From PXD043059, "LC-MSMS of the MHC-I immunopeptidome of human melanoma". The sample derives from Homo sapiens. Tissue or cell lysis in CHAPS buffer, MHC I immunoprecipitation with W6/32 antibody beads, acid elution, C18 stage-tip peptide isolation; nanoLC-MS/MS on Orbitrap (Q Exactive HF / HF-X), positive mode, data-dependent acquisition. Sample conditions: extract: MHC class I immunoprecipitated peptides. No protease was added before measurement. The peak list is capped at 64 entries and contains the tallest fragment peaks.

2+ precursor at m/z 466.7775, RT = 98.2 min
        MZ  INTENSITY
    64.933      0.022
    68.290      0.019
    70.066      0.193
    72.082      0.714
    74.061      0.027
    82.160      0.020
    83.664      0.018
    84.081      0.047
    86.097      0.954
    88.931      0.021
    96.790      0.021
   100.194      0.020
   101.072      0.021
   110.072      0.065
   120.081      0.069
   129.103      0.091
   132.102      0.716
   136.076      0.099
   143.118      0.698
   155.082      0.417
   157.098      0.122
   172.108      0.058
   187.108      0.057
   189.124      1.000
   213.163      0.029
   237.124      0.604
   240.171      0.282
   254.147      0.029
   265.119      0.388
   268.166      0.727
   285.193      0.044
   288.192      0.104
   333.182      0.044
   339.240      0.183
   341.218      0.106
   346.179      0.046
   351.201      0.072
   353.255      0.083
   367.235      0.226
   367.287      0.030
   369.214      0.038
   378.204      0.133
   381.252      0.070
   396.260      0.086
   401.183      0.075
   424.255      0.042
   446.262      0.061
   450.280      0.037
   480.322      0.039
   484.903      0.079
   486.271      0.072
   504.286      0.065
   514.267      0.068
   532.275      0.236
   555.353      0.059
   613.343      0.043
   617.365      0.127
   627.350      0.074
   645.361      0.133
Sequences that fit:
1) TYLPGIVGL | high, 99%
Mods: none
Formula: C45H73N9O12
Theoretical neutral mass: 931.5379 Da
Share of listed intensity explained: 74%
Protein: Ubiquitin carboxyl-terminal hydrolase 39 (USP39, Q53GS9)
Protein positions: 219-227
Observed mass: 931.540 Da
Peak identities: 189.12 = y2 | 86.10 = L/I immonium | 268.17 = internal-LPG | 132.10 = y1 | 72.08 = V immonium | 237.12 = a2 | 155.08 = internal-PG | 265.12 = b2 | 532.28 = b5 | 367.24 = internal-PGIV | 70.07 = P immonium | 645.36 = b6 | 378.20 = b3 | 617.37 = a6 | 157.10 = internal-VG | 288.19 = y3 | 136.08 = Y immonium | 129.10 = internal-VG-CO | 627.35 = b6-H2O | 381.25 = internal-LPGI | 514.27 = b5-H2O | 504.29 = a5 | 555.35 = y6 | 424.26 = internal-PGIVG | 74.06 = a1